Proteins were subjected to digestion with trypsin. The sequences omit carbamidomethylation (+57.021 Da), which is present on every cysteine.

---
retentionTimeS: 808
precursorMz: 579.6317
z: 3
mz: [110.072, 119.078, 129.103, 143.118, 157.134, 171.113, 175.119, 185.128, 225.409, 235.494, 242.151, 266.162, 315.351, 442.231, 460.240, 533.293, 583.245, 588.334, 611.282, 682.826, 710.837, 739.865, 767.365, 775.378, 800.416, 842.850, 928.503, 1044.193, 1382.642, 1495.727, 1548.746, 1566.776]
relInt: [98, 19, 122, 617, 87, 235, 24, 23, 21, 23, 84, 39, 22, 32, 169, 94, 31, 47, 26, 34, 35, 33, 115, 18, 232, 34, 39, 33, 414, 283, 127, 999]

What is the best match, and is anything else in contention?
AVALSDDHKPDKPSEK (confident)

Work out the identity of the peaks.
110.072 → H immonium
129.103 → y1-H2O+
143.118 → a2+
157.134 → internal AL-CO
171.113 → b2+
185.128 → internal AL
242.151 → b3+
266.162 → internal HK
442.231 → y4-H2O+
460.240 → y4+
533.293 → y9++
588.334 → y5+
682.826 → y12-H2O++
739.865 → y13-NH3++
775.378 → y14-NH3++
800.416 → y7+
928.503 → y8+
1382.642 → y12+
1495.727 → y13+
1548.746 → y14-H2O+
1566.776 → y14+

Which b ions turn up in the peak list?
b2 and b3.

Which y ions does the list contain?
y4, y5, y7, y8, y9, y12, y13 and y14.

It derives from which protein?
Protein phosphatase 2C domain containing protein (ACA1_116940, L8H6Y3), residues 163 to 178.

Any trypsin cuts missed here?
It has none.